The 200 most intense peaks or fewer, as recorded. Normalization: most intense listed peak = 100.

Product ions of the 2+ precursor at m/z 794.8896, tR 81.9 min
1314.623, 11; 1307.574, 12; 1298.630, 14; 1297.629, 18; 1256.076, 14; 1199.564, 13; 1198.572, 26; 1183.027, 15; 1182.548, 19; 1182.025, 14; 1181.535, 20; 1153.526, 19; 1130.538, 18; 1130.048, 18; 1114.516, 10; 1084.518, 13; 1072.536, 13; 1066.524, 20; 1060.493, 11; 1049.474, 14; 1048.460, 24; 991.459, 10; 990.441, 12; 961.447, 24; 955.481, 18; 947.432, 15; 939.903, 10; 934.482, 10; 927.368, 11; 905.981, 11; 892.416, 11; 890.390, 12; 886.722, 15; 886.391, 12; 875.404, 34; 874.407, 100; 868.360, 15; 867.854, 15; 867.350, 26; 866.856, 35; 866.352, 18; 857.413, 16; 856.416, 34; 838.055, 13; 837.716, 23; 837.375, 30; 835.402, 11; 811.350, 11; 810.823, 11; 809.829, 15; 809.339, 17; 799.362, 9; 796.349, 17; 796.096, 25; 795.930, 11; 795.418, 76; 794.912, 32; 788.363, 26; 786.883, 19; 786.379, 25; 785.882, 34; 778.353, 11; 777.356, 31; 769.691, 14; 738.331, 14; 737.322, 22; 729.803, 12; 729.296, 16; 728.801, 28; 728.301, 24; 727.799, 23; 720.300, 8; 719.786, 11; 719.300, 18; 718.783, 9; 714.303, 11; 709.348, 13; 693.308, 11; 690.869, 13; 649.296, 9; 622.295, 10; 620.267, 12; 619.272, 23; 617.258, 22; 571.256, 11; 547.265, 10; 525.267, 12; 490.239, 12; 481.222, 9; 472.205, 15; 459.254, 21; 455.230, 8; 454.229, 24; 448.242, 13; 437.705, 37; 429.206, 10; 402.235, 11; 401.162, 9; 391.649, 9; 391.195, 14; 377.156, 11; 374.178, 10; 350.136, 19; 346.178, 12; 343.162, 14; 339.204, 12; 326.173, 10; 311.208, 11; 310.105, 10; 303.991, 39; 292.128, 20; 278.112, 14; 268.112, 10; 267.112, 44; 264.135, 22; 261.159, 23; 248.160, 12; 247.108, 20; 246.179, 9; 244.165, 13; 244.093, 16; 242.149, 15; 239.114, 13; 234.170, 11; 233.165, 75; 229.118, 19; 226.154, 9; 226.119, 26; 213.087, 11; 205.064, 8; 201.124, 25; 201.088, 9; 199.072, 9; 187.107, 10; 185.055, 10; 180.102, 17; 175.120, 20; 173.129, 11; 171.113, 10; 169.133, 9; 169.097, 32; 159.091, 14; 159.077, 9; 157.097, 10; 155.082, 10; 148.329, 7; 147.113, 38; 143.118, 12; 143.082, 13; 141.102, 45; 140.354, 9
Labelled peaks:
y1 +K	147.113
y4 +SVD	448.242
y6 +NF	709.348
y7 +F	856.416
y8 +V	955.481
y9 +E	1084.518
y10 +N	1198.572
y11 +V	1297.629
b2 +QY	292.128
b3 +V	391.195
y6-H2O 2+	346.178
y9-H2O	1066.524
y10-NH3	1181.535
b5-NH3	617.258
a2	264.135
parent-H2O 2+	785.882
parent-H2O 2+ isotope	786.379
parent-H2O 2+ 2nd isotope	786.883
y7 isotope	857.413
y10-NH3 isotope	1182.548
y11 isotope	1298.630
Possible identities:
#1 QYVNEVFNFSVDK	firm
PTMs: none
Backbone bonds with an ion: 8 of 12
Source protein: GRAM domain containing 1B (GRAMD1B, A0A3Q1LXS5)
Neutral mass: 1587.765 Da

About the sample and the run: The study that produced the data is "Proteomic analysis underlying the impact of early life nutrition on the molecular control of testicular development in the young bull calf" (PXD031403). Organism(s): Bos taurus. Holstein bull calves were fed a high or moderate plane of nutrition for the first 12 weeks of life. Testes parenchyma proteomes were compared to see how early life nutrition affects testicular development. Sample conditions: material: testes parenchyma. For digestion, trypsin was used. The fragmentation method was HCD, and the measurements were made on Q Exactive.